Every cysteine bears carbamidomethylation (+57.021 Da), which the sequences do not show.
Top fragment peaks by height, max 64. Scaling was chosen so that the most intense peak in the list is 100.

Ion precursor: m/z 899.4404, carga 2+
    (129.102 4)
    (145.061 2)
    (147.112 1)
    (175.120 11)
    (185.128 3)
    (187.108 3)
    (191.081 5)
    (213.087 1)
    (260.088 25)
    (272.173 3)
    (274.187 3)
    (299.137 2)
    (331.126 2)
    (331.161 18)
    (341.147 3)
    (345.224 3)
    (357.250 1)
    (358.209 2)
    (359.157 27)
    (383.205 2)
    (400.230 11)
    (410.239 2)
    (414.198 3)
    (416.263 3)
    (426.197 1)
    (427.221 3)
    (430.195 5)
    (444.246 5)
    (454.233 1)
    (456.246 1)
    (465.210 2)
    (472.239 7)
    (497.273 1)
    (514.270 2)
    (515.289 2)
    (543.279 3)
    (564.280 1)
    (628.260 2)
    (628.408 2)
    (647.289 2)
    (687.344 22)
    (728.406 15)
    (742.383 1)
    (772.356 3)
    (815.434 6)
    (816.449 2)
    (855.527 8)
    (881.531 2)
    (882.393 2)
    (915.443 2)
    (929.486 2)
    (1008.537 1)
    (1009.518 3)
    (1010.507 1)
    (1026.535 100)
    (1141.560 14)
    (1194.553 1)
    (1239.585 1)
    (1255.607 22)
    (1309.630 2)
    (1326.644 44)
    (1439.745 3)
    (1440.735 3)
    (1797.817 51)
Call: SGDVIANDPNSPTNAAVR
Match confidence: secure
Molecular formula: C73H120N24O29
Precursor error: +0.5 ppm
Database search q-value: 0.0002
Source protein: Peptidase C39-like domain-containing protein (SRIMR7_34660, A0ABY3ZBZ1)
Location: 381-398
Taxon: Streptomyces rimosus
Precursor neutral mass: 1796.866 Da
Order not shown by the fragments: S1-G2, P12-N14
Identified fragments: [(145.061, "b2"), (175.120, "y1"), (185.128, "internal IA"), (213.087, "internal DP"), (260.088, "b3"), (274.187, "y2"), (299.137, "internal PNS"), (331.161, "a4"), (341.147, "b4-H2O"), (345.224, "y3"), (359.157, "b4"), (414.198, "internal IAND"), (416.263, "y4"), (444.246, "a5"), (454.233, "b5-H2O"), (472.239, "b5"), (543.279, "b6"), (728.406, "y7"), (772.356, "b8"), (815.434, "y8"), (929.486, "y9"), (1008.537, "y10-H2O"), (1009.518, "y10-NH3"), (1026.535, "y10"), (1141.560, "y11"), (1255.607, "y12"), (1309.630, "y13-NH3"), (1326.644, "y13")]

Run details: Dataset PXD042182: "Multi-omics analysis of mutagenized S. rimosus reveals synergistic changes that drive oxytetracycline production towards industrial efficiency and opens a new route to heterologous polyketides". Sample source (organism): Streptomyces rimosus subsp. rimosus. Recorded for this sample: material: cells. The enzyme used for digestion was trypsin. Instrument: Q Exactive HF. Peaks come from MaxQuant's processed lists, in which most multiply charged fragments are given as 1+.